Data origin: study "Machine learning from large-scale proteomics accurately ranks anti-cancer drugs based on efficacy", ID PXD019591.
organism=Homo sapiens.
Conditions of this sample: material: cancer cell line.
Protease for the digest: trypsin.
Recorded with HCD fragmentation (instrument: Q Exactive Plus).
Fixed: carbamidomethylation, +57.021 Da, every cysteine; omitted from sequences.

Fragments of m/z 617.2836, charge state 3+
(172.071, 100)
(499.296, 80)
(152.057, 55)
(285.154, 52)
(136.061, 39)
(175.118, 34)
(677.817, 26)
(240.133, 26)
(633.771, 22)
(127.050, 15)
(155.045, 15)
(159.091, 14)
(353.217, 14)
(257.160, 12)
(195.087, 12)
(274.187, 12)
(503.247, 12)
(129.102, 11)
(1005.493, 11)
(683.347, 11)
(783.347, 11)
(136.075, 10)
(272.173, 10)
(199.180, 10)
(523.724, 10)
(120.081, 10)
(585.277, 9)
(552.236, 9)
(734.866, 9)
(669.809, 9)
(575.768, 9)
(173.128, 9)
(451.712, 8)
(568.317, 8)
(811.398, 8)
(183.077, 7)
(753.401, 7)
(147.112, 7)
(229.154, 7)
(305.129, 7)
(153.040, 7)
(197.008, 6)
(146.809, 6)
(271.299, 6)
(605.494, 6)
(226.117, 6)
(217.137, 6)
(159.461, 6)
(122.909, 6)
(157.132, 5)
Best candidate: GNLLWYGHQDS[Phospho]PQVR, 0.99
Modified residues: phosphorylation on S11
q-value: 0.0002
Protein: HAUS augmin-like complex subunit 5 (HAUS5, O94927)
Residues: 61-75
Organism: Homo sapiens
Observed mass: 1848.829 Da
Peak assignments:
136.075: imm(Y)
155.045: b_2-NH3
159.091: imm(W)
172.071: b_2
175.118: y_1
195.087: internal GH
226.117: internal PQ
257.160: a_3
274.187: y_2
285.154: b_3
499.296: y_4
503.247: y_9-H3PO4++
523.724: y_8++
552.236: y_9++
568.317: y_5-H3PO4
633.771: y_10++
677.817: y_11-H3PO4++
683.347: y_6-H3PO4
783.347: y_12++
811.398: y_7-H3PO4
1005.493: y_9-H3PO4